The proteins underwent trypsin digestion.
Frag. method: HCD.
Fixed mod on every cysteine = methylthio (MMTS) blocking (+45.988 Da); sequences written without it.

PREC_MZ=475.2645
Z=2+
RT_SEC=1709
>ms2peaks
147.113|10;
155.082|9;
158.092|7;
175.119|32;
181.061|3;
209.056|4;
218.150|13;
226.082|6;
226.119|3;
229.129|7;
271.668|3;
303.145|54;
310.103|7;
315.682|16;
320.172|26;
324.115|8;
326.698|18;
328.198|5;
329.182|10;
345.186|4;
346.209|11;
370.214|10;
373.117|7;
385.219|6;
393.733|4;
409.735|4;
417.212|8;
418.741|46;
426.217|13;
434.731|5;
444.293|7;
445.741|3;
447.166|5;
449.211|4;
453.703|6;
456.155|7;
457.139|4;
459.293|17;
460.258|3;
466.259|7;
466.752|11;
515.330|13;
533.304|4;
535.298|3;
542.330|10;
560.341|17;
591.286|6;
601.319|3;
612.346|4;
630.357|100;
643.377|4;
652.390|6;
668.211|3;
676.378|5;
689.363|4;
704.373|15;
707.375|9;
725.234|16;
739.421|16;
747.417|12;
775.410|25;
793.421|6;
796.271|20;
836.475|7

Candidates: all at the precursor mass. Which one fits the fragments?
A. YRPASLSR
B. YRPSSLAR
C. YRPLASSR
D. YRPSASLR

The answer is B, YRPSSLAR.

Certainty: very high
Peak annotations: {"158.092": "y1-NH3", "175.119": "y1", "229.129": "y2-NH3", "303.145": "b2-NH3", "315.682": "y6²⁺", "320.172": "b2", "385.219": "y7-NH3²⁺", "393.733": "y7²⁺", "466.259": "precursor-H2O²⁺", "466.752": "precursor-NH3²⁺", "533.304": "y5", "591.286": "b5", "612.346": "y6-H2O", "630.357": "y6", "676.378": "a6", "704.373": "b6", "747.417": "a7", "775.410": "b7"}
Probably mixed in: ENM(ox)TLQAK (2+, m/z 475.73): y1 147.113, y2 218.150, y3 346.209, y4 459.293, y5 560.341, y6 707.375